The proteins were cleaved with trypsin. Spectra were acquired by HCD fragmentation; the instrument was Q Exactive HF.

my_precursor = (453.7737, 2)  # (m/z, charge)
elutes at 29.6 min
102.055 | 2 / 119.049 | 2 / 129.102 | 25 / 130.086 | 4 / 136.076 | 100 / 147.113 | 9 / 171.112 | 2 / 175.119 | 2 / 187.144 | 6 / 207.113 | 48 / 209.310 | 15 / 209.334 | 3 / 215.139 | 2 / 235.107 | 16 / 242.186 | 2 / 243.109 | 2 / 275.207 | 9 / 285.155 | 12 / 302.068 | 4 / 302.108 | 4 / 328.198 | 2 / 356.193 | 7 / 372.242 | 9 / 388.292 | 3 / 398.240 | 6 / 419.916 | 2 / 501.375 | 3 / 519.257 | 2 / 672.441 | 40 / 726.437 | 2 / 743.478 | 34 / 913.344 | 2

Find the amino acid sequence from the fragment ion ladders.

The precursor, m/z 453.7737 with charge state 2+, has neutral mass 905.533 Da.

With water plus a proton (19.018) as the starting point, the y ladder from the C-terminus reads:
y1 147.113: +128.095 = K
y2 275.207: +128.094 = K
y3 388.292: +113.085 = L/I
y4 501.375: +113.083 = L/I
y6 672.441: +171.066 = a gap (could be G + N, in either order)
y7 743.478: +71.037 = A
End of the y ladder to MH+: 163.06 = Y

b series, N-terminal residue first, counted from a proton (1.007):
b2 235.107: +234.100 = a gap (could be A + Y, or F + S, or H + P, in either order)
b ion 519.257: +284.150 = a gap (could be Q + R, in either order)
Spacing between the final b ion and MH+ minus water: 369.27 = a stretch of undetermined residues

That gives YA<gap 171.066>LLKK; these steps do not settle the rest. Any L could be I.

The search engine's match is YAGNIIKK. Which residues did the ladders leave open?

- GN: calculated 171.064, observed 171.066
The whole peptide comes to 905.533 Da, against 905.533 measured.

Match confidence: 0.99
Fragment matches: y1-H2O (129.102) | y1-NH3 (130.086) | immonium Y (136.076) | y1 (147.113) | a2 (207.113) | b2 (235.107) | int(IK) (242.186) | int(AGN) (243.109) | y2 (275.207) | int(GNI) (285.155) | int(AGNI) (356.193) | y7++ (372.242) | y3 (388.292) | int(GNII) (398.240) | y4 (501.375) | b5 (519.257) | y6 (672.441) | y7 (743.478)